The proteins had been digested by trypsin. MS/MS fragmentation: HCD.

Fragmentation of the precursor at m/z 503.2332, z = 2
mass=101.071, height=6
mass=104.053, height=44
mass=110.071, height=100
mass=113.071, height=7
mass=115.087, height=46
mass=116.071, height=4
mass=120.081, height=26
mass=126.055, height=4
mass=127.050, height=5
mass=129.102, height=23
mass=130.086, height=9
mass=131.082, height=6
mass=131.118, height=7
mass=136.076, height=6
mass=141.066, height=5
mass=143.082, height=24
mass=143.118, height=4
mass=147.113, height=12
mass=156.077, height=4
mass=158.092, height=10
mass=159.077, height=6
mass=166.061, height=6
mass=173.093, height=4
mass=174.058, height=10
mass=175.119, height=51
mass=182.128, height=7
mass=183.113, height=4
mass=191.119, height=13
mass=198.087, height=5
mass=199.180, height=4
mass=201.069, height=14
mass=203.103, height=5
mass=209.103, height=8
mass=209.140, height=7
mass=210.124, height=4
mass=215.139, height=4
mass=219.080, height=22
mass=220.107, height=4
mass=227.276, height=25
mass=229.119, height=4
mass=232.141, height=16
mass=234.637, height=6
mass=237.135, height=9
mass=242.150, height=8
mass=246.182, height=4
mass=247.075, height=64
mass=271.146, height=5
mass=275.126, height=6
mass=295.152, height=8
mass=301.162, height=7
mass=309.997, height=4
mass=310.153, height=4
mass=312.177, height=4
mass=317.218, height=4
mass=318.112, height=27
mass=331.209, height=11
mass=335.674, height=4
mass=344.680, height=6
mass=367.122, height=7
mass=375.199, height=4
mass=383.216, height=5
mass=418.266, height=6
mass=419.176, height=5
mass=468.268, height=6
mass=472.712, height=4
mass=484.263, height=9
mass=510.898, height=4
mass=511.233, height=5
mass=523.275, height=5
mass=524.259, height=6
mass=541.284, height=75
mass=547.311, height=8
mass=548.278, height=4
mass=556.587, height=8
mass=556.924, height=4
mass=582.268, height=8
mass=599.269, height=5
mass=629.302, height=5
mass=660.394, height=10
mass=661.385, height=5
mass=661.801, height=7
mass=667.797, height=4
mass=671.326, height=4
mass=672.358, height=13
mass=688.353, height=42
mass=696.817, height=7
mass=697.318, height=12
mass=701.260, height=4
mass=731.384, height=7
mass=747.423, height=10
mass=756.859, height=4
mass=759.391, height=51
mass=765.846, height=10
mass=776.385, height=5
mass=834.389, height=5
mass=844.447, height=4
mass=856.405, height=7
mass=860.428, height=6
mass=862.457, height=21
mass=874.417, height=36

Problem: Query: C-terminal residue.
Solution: The residue is arginine (R).

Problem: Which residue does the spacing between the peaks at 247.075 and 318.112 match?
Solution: The match is alanine (A): gap 71.037, residue mass 71.037.

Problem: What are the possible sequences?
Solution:
1. MDAFGTAHR (confidence 99%)

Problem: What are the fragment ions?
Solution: Imm-H 110.071 | y(5) 541.284 | b(2) 247.075 | y(1) 175.119 | y(7) 759.391 | Imm-M 104.053 | y(6) 688.353 | y(8) 874.417 | b(3) 318.112 | Imm-F 120.081 | a(2) 219.080 | y(1)-NH3 158.092 | y(4) 484.263 | y(2)-NH3 295.152 | int AH 209.103 | y(8)-H2O 856.405 | y(6) 2+ 344.680 | y(5)-NH3 524.259 | int GT-CO 131.082 | int GT 159.077 | y(5)-H2O 523.275 | y(3) 383.216 | int GT-H2O 141.066 | y(5) 2+ 271.146 | y(6)-NH3 671.326 | int TA 173.093 | y(2) 312.177 | y(6)-H2O 2+ 335.674 | int TAH 310.153

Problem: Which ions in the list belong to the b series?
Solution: b2 and b3.

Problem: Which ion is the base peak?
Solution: m/z 110.071 represents Imm-H, namely the immonium ion of histidine.

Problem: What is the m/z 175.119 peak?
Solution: For m/z 175.119, the assignment is y(1): the last residue (R), charge 1+.

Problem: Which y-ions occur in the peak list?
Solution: y1, y2, y3, y4, y5, y6, y7 and y8.